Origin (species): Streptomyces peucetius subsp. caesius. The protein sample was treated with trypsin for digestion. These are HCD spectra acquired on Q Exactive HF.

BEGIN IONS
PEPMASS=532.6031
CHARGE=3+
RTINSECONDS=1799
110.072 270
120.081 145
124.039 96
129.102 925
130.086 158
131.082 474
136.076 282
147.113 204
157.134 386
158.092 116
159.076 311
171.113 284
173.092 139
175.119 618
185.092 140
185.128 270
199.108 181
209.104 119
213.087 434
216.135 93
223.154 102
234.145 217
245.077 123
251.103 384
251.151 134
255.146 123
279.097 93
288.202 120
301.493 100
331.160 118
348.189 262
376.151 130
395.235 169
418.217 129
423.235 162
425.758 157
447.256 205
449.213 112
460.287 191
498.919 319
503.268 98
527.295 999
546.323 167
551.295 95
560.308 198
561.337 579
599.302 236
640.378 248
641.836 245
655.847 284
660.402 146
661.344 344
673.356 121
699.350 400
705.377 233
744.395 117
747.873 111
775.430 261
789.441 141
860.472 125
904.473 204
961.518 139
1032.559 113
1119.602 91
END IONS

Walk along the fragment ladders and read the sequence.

A neutral mass of 1594.787 Da follows from the precursor at m/z 532.6031 with charge 3+.

y ladder (C-terminus first), start = water + proton (19.018):
y1 147.113: +128.095 = K
y2 234.145: +87.032 = S
y3 348.189: +114.044 = N
y4 447.256: +99.067 = V
y5 546.323: +99.067 = V
y6 661.344: +115.021 = D
y7 789.441: +128.097 = K
y8 860.472: +71.031 = A
y9 961.518: +101.046 = T
y10 1032.559: +71.041 = A
y11 1119.602: +87.043 = S
Subtract the last y ion from the whole peptide (MH+): 476.19 = a stretch that the mass alone does not identify

Combined: <gap 476.19>SATAKDVVNSK. These steps give only the mass of each gap.

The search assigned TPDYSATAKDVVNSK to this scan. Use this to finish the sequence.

- TPDY: calculated 476.191, observed 476.19
Its calculated mass is 1594.784 Da, and the precursor gives 1594.787.

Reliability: 99%
What each peak is: 147.113 (y1) | 234.145 (y2) | 348.189 (y3) | 447.256 (y4) | 546.323 (y5) | 661.344 (y6) | 789.441 (y7) | 860.472 (y8) | 961.518 (y9) | 1032.559 (y10) | 1119.602 (y11) | 560.308 (y11 2+) | 641.836 (y12 2+) | 699.350 (y13 2+) | 747.873 (y14 2+) | 498.919 (y14 3+) | 199.108 (b2) | 129.102 (y1-H2O) | 130.086 (y1-NH3) | 216.135 (y2-H2O) | 331.160 (y3-NH3) | 551.295 (y11-H2O 2+) | 171.113 (a2) | 376.151 (internal PDY) | 136.076 (immonium Y)
Apparently also in the isolation window: SAEDVTALTR, 2+, precursor 531.78. Ions: 159.076 (b2) | 175.119 (y1) | 460.287 (y4) | 561.337 (y5) | 660.402 (y6) | 775.430 (y7) | 904.473 (y8)